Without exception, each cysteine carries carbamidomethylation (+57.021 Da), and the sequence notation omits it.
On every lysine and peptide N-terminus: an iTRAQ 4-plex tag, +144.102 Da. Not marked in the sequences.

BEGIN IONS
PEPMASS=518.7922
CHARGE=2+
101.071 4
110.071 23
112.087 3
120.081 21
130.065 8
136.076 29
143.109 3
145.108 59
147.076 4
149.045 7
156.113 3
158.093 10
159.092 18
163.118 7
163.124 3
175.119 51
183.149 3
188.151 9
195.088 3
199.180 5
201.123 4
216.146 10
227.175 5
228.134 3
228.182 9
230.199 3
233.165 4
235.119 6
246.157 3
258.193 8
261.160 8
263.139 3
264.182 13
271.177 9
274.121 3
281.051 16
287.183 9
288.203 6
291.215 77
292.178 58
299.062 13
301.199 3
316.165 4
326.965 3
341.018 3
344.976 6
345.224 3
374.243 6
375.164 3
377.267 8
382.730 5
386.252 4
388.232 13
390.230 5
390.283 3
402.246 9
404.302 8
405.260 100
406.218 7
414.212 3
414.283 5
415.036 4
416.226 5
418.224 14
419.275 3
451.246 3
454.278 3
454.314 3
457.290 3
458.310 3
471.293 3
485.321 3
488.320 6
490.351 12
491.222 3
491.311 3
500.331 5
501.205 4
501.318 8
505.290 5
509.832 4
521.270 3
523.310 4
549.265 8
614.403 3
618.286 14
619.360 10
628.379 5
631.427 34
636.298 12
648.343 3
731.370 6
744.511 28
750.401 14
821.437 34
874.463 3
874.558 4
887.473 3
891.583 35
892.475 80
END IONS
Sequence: AAMMSLLR
Match confidence: almost certain
Bonds covered: 7 of 7 | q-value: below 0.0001 | Source protein: Inhibitor of nuclear factor kappa-B kinase subunit beta (Ikbkb, O88351) | Location: 453-460 | Taxon: Mus musculus | Precursor neutral mass: 1035.570 Da
Interpreted peaks:
ion	m/z
imm(R-NH3)	112.087
intact tag	145.108
y1-NH3	158.093
y1	175.119
a1	188.151
b1	216.146
y2-NH3	271.177
b2	287.183
y2	288.203
a3	390.230
b3	418.224
y4-NH3	471.293
y4	488.320
a4	521.270
b4	549.265
b5-H2O	618.286
y5	619.360
b5	636.298
b6-H2O	731.370
y6	750.401
y7	821.437

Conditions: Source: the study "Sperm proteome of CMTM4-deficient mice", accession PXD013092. The sample was taken from Mus musculus. Recorded for this sample: material: sperm; itraq mix: Cmtm4 knockout and wild type. The proteins had been digested by trypsin. The measurements were made on Q Exactive.